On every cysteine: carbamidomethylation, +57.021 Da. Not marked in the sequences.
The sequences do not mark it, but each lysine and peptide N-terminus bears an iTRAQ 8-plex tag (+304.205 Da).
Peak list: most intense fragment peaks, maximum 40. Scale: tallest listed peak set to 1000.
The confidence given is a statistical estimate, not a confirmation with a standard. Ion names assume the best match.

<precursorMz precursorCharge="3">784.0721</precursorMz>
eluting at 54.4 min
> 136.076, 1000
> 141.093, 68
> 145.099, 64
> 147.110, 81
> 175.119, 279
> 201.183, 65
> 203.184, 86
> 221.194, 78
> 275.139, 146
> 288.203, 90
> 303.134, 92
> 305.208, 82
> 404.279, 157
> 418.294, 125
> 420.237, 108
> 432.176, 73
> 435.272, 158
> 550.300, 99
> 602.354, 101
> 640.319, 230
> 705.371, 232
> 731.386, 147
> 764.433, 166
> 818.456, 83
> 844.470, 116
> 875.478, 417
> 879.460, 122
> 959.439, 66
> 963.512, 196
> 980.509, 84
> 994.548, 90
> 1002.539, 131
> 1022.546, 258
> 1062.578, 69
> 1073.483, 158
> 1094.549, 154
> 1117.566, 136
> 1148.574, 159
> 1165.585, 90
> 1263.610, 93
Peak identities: {"136.076": "imm Y", "175.119": "y1", "288.203": "y2", "404.279": "b1", "432.176": "internal NTDT", "435.272": "y3", "550.300": "y4", "705.371": "b4", "764.433": "y6", "818.456": "b5", "875.478": "b6", "879.460": "y7", "980.509": "y8", "994.548": "a7", "1022.546": "b7", "1094.549": "y9", "1165.585": "y10"}
Rank 1: VGEDLGFYANTDTIDFIR
Posterior probability: 99%
Next best: none found
Monoisotopic mass: 2349.1795 Da | Precursor mass error: +6.3 ppm | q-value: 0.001 | Order taken from the database: G2-D4, T13-I14

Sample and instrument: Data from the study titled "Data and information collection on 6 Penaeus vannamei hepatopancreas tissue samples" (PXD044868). Sample organism: Penaeus vannamei. Sample details: material: hepatopancreas; treatment: white spot syndrome virus infection; time: 12 h post infection. Peptides were produced with trypsin as the protease. Acquisition was done on Q Exactive HF.